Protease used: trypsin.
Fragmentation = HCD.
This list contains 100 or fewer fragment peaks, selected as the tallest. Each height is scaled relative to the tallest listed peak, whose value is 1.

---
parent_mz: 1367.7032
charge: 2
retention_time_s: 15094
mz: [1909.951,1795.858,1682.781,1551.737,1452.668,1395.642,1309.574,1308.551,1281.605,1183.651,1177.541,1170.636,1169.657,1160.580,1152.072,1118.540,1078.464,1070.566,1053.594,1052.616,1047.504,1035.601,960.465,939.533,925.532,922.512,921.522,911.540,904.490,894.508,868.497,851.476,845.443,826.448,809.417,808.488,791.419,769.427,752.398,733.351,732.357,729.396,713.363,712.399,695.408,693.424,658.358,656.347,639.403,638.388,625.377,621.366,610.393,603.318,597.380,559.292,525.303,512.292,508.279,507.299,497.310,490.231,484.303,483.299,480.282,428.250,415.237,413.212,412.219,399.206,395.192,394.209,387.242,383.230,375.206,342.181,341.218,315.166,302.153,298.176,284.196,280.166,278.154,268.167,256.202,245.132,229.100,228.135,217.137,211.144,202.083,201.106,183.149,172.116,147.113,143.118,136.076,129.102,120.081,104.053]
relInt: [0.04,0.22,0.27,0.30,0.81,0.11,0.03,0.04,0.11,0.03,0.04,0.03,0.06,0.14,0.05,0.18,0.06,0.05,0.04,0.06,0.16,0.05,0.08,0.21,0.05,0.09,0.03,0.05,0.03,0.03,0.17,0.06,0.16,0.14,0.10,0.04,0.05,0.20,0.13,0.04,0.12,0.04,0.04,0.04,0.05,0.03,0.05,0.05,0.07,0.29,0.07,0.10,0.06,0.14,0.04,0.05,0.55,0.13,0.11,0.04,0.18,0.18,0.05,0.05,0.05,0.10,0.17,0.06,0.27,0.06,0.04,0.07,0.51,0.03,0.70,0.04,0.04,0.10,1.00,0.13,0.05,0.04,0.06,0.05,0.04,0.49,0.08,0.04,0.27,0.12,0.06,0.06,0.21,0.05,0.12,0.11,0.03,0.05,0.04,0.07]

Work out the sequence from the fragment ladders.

A precursor at m/z 1367.7032 with charge 2+ means a neutral mass of 2733.392 Da.

y-ion ladder, read starting at the C-terminus, from H2O plus a proton (19.018):
y1 147.113: +128.095 = K
y2 278.154: +131.041 = M
y3 375.206: +97.052 = P
y4 490.231: +115.025 = D
y5 603.318: +113.087 = L/I
y6 732.357: +129.039 = E
y7 845.443: +113.086 = L/I
y8 960.465: +115.022 = D
y9 1047.504: +87.039 = S
y10 1118.540: +71.036 = A
y11 1281.605: +163.065 = Y
y12 1395.642: +114.037 = N
y13 1452.668: +57.026 = G
y14 1551.737: +99.069 = V
y15 1682.781: +131.044 = M
y16 1795.858: +113.077 = L/I
Gap between the last y ion and the whole peptide (MH+): 938.54 = residues left unassigned

In the b series, reading runs from the N-terminus and begins at a proton (1.007):
b2 245.132: +244.125 = a gap (could be F + P, or L/I + M, in either order)
b3 302.153: +57.021 = G
b4 415.237: +113.084 = L/I
b5 512.292: +97.055 = P
b6 625.377: +113.085 = L/I
b7 712.399: +87.022 = S
b8 826.448: +114.049 = N
b9 939.533: +113.085 = L/I
b10 1052.616: +113.083 = L/I
b11 1183.651: +131.035 = M

Sequence with mass gaps: (244.125 Da)GLPLSNLLMVGNYASDLELDPMK. Mass does not tell L from I, so L stands for either.

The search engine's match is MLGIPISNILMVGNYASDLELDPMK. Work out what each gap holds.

Gap 244.125 -> ML (244.125)
Its calculated mass is 2733.379 Da, and the precursor gives 2733.392.

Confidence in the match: 99%
Fragment ions: M immonium at 104.05, y1-H2O at 129.10, Y immonium at 136.08, y1 at 147.11, int IP-CO at 183.15, int PM-CO at 201.11, int SN at 202.08, int IP at 211.14, a2 at 217.14, int NI at 228.14, int PM at 229.10, b2 at 245.13, int GIP at 268.17, y2 at 278.15, int PIS-H2O at 280.17, int LGI at 284.20, int PIS at 298.18, b3 at 302.15, int ISN at 315.17, int NIL at 341.22, y3 at 375.21, a4 at 387.24, int PISN at 412.22, b4 at 415.24, int ISNI at 428.25, y4 at 490.23, b5 at 512.29, int PISNI at 525.30, a6 at 597.38, y5 at 603.32, b6 at 625.38, int PISNIL at 638.39, b7 at 712.40, y6 at 732.36, b8-NH3 at 809.42, b8 at 826.45, y7 at 845.44, a9 at 911.54, b9-H2O at 921.52, b9-NH3 at 922.51, b9 at 939.53, y8 at 960.47, y9 at 1047.50, b10 at 1052.62, y10 at 1118.54, y21-NH3++ at 1152.07, y21++ at 1160.58, b11 at 1183.65, y11 at 1281.61, y12 at 1395.64, y13 at 1452.67, y14 at 1551.74, y15 at 1682.78, y16 at 1795.86